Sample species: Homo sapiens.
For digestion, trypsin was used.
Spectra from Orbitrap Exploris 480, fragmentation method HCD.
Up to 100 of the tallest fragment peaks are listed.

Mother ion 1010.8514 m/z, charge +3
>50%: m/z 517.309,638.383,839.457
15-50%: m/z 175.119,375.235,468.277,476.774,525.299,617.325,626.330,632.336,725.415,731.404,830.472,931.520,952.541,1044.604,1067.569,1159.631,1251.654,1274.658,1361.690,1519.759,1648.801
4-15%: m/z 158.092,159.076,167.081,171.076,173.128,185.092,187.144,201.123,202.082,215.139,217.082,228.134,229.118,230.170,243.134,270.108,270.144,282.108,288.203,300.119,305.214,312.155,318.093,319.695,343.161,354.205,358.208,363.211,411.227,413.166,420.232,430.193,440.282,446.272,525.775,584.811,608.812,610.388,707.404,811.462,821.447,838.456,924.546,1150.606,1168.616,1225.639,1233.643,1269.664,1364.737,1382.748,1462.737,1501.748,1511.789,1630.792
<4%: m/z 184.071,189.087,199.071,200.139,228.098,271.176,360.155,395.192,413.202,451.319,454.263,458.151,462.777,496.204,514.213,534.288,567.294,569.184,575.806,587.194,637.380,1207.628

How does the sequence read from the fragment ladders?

In neutral form, the 3+ precursor at m/z 1010.8514 has a mass of 3029.532 Da.

Stepping through the y ions from the C-terminus, beginning from water plus a proton (19.018):
y1 175.119: +156.101 = R
y2 288.203: +113.084 = L/I
y3 375.235: +87.032 = S
y4 446.272: +71.037 = A
y5 517.309: +71.037 = A
y6 632.336: +115.027 = D
y7 731.404: +99.068 = V
y8 830.472: +99.068 = V
y9 931.520: +101.048 = T
y10 1044.604: +113.084 = L/I
y11 1159.631: +115.027 = D
y12 1274.658: +115.027 = D
y13 1361.690: +87.032 = S
y14 1462.737: +101.047 = T
y15 1519.759: +57.022 = G
y16 1648.801: +129.042 = E
Mass difference, last y ion to MH+: 1381.74 = unidentified residues

b-ion ladder, read starting at the N-terminus, from a single proton (1.007):
b1 468.277: +467.270 = Y with the terminal +304.21
b2 525.299: +57.022 = G
b3 638.383: +113.084 = L/I
b4 725.415: +87.032 = S
b5 839.457: +114.042 = N
b6 952.541: +113.084 = L/I
b7 1067.569: +115.028 = D
b8 1168.616: +101.047 = T
b9 1269.664: +101.048 = T
b10 1382.748: +113.084 = L/I
b11 1511.789: +129.041 = E

Result: [TMTpro]-YGISNIDTTIEGTSDDLTVVDAASLR, 3029.537 Da (calculated). The mass differences alone cannot distinguish L from I.

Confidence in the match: firm, 99%
Interpreted peaks: 158.09: y1-NH3, 159.08: int. GT, 171.08: int. TS-H2O, 173.13: int. IS-CO, 175.12: y1, 184.07: int. SN-H2O, 187.14: int. TI-CO, 189.09: int. TS, 199.07: int. DT-H2O, 200.14: int. NI-CO, 201.12: int. IS, 202.08: int. SN, 215.14: int. TI, 217.08: int. DT, 228.13: int. NI, 229.12: int. ID, 243.13: int. IE, 271.18: y2-NH3, 288.20: y2, 305.21: whole tag, 318.09: int. SDD, 343.16: int. NID, 358.21: y3-NH3, 375.24: y3, 430.19: int. SNID, 440.28: a1, 446.27: y4, 468.28: b1, 517.31: y5, 525.30: b2, 610.39: a3, 632.34: y6, 638.38: b3, 707.40: b4-H2O, 725.42: b4, 731.40: y7, 811.46: a5, 821.45: b5-H2O, 830.47: y8, 839.46: b5, 924.55: a6, 931.52: y9, 952.54: b6, 1044.60: y10, 1067.57: b7, 1150.61: b8-H2O, 1159.63: y11, 1168.62: b8, 1251.65: b9-H2O, 1269.66: b9, 1274.66: y12, 1361.69: y13, 1364.74: b10-H2O, 1382.75: b10, 1462.74: y14, 1501.75: y15-H2O, 1511.79: b11, 1519.76: y15, 1630.79: y16-H2O, 1648.80: y16